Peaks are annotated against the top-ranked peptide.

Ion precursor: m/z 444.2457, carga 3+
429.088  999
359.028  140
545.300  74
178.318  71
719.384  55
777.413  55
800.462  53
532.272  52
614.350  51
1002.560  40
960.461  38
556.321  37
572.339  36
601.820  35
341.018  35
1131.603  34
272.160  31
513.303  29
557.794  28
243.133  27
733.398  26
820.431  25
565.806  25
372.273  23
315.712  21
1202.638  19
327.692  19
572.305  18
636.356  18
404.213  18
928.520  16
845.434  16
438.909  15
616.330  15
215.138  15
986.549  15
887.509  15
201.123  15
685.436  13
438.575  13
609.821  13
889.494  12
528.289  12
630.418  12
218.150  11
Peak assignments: 565.806 -> y10 2+ | 616.330 -> y11 2+ | 372.273 -> z3 | 685.436 -> z6 | 800.462 -> z7 | 928.520 -> z8 | 557.794 -> z10 2+ | 201.123 -> b2 | 218.150 -> c2 | 404.213 -> c4 | 532.272 -> c5 | 845.434 -> c8 | 960.461 -> c9 | 986.549 -> z9+H
Ranking:
* VTEGQDVVDKIK (confidence 90%)
Mods: none
Chemical formula: C57H99N15O21
Error: +1.0 ppm
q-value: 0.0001
Order not fixed by the main ion series: E3-G4, K10-K12

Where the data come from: Experimental condition: organism: Homo sapiens; method: Orbitrap Fusion Lumos, trypsin digest, EThcD. Peptides were produced with trypsin as the protease. Precursors were fragmented using EThcD.